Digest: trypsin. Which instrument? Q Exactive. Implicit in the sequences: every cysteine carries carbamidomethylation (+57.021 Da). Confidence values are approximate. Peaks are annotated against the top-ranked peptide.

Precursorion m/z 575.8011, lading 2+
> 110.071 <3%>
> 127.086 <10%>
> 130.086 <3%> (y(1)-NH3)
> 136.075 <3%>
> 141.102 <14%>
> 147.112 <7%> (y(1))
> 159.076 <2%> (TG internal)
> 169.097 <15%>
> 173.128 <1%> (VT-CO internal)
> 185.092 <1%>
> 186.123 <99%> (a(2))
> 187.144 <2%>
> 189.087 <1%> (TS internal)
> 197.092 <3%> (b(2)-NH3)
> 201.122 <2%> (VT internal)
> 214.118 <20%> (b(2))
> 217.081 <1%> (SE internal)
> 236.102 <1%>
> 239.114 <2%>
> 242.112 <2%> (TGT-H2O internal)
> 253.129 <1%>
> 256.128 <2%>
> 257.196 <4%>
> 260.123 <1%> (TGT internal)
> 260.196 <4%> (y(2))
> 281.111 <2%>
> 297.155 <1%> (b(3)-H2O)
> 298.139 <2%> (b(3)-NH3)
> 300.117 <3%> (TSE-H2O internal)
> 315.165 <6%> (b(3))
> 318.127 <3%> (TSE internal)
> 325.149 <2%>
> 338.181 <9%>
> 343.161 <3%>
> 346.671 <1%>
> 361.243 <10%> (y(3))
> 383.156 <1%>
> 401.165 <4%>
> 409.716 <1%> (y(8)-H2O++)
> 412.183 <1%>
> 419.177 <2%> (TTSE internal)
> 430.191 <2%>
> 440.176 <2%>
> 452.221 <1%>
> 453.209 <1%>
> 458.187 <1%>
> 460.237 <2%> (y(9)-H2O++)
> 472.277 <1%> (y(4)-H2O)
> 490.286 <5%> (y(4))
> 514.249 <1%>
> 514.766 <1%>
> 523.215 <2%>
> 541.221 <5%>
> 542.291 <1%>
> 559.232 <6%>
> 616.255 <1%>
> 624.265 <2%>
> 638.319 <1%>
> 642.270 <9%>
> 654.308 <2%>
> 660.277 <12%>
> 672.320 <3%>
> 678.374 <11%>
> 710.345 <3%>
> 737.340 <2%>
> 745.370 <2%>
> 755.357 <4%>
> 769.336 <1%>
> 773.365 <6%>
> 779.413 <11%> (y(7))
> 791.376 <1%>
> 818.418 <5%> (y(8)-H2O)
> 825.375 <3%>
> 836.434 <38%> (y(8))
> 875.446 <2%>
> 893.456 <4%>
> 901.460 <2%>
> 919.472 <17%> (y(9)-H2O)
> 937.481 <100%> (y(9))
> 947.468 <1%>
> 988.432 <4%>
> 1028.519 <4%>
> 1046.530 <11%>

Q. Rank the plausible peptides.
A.
  NVTGTTSETIK | very high

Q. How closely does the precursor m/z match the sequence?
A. By calculation the m/z is 575.8011, which means an error of -0.1 ppm.

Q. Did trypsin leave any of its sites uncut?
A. No.